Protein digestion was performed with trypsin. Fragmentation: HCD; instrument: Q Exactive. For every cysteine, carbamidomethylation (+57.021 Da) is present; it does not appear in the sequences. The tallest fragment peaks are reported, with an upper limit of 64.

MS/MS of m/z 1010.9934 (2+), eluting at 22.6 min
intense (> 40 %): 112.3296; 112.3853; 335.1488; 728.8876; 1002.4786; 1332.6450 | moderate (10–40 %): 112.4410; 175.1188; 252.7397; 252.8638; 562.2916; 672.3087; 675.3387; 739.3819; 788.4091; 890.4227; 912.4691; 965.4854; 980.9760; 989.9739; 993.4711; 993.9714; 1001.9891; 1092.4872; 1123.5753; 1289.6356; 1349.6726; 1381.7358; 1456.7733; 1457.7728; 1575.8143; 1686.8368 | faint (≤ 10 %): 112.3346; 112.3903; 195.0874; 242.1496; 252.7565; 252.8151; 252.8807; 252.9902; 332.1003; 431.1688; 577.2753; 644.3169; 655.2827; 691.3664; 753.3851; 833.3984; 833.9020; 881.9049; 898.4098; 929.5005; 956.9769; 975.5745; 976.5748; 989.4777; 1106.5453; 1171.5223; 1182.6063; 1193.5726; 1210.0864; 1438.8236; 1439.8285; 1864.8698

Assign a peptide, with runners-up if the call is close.
LQNCGVPEGHPVRLECR (confidence 99%)

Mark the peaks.
precursor-NH3++ 1002.48, y2 335.15, y11-NH3 1332.65, b15 1686.84, y9++ 562.29, y9 1123.58, y11++ 675.34, y1 175.12, y7-NH3 912.47, b6 672.31, precursor-H2O++ 1001.99, b10 1092.49, y11 1349.67, y15++ 890.42, GH internal 195.09, y13++ 753.39, y4 577.28, y7 929.50, a6 644.32, NCGV internal 431.17, y9-NH3 1106.55, y14++ isotope 833.90, b2 242.15, b6-NH3 655.28, y15-NH3++ 881.90, b11-H2O 1171.52, b8 898.41, y14++ 833.40, NCG internal 332.10

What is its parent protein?
Myopalladin (MYPN, Q86TC9), residues 1178 to 1194.